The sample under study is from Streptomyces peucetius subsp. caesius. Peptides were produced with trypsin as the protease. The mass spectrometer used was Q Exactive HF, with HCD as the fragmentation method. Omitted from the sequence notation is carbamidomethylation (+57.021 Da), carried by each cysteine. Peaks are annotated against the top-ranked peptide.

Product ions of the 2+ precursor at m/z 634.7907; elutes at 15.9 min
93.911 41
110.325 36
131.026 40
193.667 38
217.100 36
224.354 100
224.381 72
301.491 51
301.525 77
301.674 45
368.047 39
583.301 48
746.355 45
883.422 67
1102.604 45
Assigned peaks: y5+ = 583.301; y6+ = 746.355; y7+ = 883.422
Call: DQAAHYAHEAR
Est. probability: 90%
Molecular formula: C53H77N19O18
Precursor mass error: -2.0 ppm
Matched intensity: 21%
Bond coverage: 3 of 10
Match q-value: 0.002
Taxon: Streptomyces peucetius
Stretches of unproven order: D1-A4, A7-R11